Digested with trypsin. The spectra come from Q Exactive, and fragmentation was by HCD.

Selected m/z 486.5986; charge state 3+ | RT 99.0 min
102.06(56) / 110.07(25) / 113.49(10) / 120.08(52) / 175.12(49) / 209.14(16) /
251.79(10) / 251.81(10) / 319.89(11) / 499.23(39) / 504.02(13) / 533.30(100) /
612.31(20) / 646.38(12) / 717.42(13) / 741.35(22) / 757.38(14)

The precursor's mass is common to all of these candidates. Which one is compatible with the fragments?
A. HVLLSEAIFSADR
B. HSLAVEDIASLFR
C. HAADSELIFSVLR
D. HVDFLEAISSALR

D, peptide HVDFLEAISSALR.

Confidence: high, 99%
Peaks accounted for:
mz,ion
102.06,Imm-E
110.07,Imm-H
120.08,Imm-F
175.12,y1
209.14,a2
499.23,b4
533.30,y5
612.31,b5
646.38,y6
717.42,y7
741.35,b6